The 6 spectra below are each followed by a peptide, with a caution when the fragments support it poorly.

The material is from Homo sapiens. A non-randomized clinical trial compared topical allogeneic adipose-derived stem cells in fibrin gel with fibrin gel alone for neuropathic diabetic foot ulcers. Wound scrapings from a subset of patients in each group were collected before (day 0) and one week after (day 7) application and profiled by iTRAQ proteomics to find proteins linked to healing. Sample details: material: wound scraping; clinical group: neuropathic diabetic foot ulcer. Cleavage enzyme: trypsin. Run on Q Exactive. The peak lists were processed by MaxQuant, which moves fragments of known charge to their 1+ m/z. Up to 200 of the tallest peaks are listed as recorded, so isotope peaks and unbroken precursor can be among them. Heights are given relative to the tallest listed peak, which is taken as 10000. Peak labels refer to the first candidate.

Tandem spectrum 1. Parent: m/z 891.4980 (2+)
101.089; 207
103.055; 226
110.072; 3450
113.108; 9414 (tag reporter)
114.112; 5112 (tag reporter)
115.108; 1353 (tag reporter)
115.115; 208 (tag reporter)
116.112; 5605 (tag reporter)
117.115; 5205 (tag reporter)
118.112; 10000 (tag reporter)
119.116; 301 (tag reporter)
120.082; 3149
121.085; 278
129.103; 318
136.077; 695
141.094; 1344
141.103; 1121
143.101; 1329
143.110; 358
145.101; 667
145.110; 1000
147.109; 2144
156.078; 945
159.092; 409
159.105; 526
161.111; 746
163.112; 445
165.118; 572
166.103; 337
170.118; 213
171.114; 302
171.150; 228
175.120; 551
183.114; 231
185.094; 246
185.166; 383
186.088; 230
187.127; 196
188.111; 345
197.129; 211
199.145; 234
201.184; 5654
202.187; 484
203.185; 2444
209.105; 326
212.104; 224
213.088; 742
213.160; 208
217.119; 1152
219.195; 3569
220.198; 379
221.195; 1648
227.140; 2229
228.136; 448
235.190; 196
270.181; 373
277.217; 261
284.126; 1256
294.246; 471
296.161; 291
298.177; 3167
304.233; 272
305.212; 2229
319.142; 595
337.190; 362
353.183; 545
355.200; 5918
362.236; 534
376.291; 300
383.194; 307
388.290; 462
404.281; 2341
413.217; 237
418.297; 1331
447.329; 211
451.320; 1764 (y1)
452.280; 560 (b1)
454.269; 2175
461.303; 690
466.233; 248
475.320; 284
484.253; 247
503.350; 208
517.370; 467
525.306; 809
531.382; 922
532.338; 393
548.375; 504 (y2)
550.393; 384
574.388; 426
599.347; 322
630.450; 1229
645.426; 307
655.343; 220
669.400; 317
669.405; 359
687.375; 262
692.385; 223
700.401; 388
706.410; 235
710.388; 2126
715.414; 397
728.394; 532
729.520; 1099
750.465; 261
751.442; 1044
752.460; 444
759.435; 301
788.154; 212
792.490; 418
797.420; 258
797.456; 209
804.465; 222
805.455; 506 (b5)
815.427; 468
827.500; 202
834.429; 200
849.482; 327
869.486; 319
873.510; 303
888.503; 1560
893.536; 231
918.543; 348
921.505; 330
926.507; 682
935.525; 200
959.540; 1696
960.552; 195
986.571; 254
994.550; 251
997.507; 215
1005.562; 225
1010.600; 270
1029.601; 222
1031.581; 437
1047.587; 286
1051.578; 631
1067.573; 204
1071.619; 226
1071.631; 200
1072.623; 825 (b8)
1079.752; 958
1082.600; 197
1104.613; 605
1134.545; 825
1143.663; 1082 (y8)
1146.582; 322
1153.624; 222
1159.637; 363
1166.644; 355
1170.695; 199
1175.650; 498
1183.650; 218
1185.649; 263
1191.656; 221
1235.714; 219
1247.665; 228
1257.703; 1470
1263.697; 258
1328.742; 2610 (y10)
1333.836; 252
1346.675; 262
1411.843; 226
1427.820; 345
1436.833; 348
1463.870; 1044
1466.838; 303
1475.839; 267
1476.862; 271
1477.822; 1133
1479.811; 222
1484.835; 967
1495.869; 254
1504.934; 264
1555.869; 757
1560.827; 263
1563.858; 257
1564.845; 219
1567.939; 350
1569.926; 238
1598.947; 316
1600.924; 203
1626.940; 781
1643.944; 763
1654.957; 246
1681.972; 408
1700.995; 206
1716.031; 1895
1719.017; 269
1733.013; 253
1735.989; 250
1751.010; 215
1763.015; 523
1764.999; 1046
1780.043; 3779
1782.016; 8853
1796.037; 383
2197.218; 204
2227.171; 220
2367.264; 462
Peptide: [iTRAQ8plex]-FGQPAAVPC[Carbamidomethyl]PK[iTRAQ8plex] via the M+2 peak
Probability: 35%
Next best: none of these (prob. 65%)
Precursor neutral mass: 1780.981 Da (M+2 peak)

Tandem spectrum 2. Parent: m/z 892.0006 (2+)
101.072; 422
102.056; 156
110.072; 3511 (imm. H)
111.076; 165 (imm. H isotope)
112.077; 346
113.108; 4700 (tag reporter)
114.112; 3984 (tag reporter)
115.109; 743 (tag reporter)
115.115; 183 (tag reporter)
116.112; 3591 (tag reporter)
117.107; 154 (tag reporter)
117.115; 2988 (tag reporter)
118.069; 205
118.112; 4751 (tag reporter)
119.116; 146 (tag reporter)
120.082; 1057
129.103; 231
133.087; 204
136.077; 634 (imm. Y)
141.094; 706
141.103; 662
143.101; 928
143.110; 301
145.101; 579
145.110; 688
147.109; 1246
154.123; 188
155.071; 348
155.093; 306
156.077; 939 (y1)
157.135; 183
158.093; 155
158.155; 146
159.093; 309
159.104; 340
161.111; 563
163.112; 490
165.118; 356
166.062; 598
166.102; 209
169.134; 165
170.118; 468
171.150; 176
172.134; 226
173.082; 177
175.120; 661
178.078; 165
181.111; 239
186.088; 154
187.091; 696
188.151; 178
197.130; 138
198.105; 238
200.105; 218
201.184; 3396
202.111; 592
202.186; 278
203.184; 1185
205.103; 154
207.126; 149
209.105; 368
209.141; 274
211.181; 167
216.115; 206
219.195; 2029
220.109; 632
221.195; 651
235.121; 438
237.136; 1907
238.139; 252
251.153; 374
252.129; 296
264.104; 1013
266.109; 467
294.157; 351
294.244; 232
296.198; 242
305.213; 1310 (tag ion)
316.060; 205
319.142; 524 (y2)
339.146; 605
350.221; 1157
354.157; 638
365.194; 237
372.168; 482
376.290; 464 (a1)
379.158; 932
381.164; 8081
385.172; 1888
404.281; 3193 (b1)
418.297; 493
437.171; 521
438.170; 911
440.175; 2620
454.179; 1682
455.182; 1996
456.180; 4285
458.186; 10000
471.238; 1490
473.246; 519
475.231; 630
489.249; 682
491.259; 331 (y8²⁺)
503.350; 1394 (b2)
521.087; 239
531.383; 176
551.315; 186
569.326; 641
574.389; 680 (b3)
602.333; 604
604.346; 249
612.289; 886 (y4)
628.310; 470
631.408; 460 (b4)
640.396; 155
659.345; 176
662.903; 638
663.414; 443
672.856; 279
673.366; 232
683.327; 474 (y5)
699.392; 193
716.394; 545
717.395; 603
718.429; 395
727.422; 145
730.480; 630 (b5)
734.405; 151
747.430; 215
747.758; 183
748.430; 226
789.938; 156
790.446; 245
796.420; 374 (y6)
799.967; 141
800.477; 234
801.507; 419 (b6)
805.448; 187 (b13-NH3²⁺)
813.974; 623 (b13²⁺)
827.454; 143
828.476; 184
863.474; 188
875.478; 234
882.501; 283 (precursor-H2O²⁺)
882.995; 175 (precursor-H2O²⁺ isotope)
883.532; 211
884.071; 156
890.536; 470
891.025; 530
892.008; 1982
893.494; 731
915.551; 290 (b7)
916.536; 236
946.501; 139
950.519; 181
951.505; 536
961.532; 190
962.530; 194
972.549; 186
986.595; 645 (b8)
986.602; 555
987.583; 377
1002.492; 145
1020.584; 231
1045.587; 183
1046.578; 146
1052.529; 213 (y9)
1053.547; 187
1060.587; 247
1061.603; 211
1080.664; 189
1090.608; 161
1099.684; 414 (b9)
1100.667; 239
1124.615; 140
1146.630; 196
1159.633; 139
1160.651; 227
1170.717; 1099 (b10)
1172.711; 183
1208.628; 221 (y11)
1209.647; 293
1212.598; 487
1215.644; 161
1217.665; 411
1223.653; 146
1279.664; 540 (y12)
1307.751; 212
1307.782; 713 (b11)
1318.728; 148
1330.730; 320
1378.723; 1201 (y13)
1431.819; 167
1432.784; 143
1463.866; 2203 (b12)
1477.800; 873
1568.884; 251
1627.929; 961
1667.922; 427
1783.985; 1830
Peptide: [iTRAQ8plex]-VVAGVANALAHRYH via the M+1 peak
Probability: 99%
Precursor neutral mass: 1781.987 Da (M+1 peak)

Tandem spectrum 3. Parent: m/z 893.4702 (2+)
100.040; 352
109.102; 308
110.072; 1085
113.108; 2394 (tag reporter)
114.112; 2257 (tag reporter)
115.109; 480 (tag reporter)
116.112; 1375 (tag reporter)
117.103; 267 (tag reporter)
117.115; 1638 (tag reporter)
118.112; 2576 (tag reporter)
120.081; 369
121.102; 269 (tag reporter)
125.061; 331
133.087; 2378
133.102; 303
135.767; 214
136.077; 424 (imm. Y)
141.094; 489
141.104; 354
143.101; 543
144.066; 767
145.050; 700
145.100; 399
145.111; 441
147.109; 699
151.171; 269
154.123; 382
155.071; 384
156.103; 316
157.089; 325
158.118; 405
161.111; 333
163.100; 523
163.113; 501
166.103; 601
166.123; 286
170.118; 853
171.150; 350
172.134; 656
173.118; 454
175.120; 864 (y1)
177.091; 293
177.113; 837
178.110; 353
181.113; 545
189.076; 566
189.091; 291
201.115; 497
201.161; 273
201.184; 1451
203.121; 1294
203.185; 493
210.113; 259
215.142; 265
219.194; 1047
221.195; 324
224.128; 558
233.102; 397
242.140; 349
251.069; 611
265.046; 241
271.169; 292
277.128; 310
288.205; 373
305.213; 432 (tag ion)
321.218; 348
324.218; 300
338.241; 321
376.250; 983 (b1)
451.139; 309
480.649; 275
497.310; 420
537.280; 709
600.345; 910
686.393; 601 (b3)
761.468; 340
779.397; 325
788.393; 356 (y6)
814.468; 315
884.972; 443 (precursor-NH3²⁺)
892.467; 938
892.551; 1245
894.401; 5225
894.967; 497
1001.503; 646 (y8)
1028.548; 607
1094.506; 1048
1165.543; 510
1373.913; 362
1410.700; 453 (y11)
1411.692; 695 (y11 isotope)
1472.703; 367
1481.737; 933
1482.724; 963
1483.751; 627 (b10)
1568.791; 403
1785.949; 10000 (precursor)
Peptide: [iTRAQ8plex]-AFYVNVLNEEQR
Probability: 50%
Next best: none of these (prob. 50%)
Precursor neutral mass: 1784.926 Da

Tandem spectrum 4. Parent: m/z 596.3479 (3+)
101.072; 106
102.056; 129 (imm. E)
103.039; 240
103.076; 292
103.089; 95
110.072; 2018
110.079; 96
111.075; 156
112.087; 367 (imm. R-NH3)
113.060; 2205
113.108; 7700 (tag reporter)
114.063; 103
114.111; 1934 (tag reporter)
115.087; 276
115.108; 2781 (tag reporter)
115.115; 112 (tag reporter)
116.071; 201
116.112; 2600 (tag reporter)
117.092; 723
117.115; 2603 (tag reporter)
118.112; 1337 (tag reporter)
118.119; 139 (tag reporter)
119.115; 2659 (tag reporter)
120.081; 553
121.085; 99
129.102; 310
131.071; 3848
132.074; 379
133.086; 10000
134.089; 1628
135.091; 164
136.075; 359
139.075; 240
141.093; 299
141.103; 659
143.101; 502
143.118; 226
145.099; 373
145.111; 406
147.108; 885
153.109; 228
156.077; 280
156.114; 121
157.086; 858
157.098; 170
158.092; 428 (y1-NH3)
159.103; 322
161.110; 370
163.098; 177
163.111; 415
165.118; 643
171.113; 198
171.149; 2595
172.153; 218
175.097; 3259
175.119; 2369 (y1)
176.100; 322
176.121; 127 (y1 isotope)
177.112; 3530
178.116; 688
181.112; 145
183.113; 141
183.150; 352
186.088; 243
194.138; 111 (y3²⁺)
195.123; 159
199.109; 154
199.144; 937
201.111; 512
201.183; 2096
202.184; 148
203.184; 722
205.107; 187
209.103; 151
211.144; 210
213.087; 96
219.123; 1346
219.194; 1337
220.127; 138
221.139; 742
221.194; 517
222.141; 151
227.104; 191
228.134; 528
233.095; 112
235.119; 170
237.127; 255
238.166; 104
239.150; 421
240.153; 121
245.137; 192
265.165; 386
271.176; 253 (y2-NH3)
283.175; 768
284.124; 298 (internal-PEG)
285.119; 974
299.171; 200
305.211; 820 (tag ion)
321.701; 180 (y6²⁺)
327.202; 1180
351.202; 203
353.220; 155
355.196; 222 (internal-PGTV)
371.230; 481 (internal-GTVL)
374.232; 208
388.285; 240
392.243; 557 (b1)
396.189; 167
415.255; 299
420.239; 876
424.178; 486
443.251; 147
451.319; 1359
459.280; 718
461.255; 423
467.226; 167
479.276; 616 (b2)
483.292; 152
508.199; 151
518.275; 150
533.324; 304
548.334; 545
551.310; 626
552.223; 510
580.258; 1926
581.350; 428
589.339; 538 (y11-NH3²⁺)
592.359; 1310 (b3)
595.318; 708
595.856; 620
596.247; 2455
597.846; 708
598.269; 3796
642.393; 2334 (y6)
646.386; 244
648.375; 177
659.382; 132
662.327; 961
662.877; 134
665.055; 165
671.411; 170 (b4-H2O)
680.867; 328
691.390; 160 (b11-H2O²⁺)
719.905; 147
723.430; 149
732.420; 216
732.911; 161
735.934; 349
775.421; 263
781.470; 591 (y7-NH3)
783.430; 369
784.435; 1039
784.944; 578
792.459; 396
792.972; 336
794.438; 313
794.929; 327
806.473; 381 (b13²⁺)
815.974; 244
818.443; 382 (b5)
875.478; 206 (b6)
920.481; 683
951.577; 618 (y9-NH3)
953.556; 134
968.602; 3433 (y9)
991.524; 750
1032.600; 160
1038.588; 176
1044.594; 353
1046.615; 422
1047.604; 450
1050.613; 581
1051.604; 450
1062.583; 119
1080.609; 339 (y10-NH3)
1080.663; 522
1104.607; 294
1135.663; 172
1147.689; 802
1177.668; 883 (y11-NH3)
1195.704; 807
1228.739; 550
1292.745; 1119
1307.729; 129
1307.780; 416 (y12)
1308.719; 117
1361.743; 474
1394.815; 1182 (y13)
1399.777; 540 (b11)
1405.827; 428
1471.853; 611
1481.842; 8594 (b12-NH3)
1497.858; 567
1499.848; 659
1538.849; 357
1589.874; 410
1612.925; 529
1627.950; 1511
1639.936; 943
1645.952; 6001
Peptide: [iTRAQ8plex]-SSLPEGIRPGTVLR via the M+1 peak
Probability: 98%
Precursor neutral mass: 1786.022 Da (M+1 peak)

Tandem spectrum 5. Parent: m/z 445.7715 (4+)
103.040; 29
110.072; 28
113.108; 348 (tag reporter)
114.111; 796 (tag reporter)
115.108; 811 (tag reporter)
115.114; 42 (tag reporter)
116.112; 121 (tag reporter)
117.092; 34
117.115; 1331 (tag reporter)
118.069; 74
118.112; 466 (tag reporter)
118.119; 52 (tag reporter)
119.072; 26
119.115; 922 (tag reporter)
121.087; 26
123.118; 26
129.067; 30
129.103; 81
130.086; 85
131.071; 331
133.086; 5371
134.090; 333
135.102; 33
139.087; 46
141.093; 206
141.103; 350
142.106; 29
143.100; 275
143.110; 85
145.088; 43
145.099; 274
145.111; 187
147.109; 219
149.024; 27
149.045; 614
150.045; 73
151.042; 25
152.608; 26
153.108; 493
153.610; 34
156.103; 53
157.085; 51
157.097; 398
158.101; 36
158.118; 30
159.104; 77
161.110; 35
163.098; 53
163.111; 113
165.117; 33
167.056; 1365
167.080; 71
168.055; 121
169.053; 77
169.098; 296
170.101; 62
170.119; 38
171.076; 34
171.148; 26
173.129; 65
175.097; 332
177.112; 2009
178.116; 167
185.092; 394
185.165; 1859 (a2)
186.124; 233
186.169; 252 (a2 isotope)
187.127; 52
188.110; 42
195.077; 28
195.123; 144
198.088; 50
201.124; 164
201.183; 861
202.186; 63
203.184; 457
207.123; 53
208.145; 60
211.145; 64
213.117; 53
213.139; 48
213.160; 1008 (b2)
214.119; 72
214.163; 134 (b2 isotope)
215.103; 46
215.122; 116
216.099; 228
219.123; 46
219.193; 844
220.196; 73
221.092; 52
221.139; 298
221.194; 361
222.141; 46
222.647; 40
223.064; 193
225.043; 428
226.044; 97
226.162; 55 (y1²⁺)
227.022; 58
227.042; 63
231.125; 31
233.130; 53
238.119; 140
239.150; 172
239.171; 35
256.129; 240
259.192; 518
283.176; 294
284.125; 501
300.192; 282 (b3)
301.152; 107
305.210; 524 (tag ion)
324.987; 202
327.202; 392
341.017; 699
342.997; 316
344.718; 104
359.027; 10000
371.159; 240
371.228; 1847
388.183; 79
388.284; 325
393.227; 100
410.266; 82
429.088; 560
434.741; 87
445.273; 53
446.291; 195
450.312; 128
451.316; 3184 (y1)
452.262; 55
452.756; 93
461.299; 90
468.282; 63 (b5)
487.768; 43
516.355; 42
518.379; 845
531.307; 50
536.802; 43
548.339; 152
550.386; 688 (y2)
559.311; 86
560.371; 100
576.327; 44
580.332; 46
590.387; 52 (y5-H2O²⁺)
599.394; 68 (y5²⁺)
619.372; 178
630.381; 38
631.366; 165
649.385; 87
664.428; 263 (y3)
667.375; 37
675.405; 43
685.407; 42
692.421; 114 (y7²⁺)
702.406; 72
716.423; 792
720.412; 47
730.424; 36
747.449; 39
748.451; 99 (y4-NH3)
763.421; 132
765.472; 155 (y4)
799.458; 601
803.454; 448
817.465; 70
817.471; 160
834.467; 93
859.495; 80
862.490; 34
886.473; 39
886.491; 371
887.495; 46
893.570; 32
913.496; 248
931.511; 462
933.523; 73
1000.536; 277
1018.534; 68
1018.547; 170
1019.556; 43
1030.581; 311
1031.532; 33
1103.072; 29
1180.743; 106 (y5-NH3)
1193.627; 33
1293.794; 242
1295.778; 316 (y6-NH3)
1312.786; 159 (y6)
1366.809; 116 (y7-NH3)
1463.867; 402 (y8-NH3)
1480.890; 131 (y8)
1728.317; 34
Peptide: VLSPADK[iTRAQ8plex]TNVK[iTRAQ8plex]
Probability: 99%
Precursor neutral mass: 1779.057 Da

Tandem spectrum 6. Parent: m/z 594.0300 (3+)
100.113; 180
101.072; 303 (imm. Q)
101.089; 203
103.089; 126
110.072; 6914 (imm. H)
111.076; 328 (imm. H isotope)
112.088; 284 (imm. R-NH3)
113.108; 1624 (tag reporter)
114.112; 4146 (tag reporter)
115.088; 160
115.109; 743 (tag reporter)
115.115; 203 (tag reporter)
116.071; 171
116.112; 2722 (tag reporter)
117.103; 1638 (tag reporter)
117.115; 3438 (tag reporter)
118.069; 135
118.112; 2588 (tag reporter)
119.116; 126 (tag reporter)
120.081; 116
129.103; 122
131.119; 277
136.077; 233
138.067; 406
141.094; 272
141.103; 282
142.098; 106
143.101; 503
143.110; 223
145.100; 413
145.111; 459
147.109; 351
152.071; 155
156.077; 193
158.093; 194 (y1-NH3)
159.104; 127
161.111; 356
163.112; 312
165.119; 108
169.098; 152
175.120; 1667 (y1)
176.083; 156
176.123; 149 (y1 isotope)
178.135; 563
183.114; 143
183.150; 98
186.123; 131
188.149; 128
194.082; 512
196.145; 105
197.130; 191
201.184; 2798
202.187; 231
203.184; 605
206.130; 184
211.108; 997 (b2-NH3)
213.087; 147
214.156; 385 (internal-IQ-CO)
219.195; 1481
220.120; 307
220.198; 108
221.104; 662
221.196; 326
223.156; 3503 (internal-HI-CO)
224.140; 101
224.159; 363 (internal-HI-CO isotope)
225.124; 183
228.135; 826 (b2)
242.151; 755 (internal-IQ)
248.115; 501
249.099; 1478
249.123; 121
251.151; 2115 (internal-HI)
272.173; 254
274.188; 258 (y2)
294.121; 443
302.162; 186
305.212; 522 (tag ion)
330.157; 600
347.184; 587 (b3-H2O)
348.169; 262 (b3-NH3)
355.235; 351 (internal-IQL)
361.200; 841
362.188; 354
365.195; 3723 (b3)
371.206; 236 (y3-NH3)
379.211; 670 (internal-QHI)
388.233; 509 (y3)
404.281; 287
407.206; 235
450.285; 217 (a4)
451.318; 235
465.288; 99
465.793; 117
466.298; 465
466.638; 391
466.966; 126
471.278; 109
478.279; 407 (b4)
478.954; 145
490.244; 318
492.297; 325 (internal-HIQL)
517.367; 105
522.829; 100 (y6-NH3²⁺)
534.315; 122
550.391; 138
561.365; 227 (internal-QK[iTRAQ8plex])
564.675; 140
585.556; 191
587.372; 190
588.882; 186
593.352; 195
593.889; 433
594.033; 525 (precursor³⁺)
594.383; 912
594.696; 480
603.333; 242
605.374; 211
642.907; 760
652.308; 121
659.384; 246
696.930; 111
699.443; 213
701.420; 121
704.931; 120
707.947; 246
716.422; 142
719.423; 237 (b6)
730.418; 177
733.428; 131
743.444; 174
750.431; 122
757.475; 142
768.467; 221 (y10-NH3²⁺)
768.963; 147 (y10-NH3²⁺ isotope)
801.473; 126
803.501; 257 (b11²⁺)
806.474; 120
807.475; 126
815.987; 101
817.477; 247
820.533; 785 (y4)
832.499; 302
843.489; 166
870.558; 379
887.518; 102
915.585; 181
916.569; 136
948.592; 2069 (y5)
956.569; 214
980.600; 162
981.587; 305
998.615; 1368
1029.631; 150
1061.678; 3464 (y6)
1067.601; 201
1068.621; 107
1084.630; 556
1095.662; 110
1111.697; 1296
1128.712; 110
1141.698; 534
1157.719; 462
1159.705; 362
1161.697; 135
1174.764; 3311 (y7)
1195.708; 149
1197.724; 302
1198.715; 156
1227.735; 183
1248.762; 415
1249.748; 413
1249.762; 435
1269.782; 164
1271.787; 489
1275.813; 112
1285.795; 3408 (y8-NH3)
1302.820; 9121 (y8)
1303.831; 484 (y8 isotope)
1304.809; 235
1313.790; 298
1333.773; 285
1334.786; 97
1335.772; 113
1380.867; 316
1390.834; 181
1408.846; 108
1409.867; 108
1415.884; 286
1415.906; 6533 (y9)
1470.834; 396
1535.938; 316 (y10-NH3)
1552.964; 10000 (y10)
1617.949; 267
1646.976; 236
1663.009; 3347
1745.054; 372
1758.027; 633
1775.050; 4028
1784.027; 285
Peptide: VQHIQLLQK[iTRAQ8plex]NVR
Probability: 99%
Precursor neutral mass: 1779.068 Da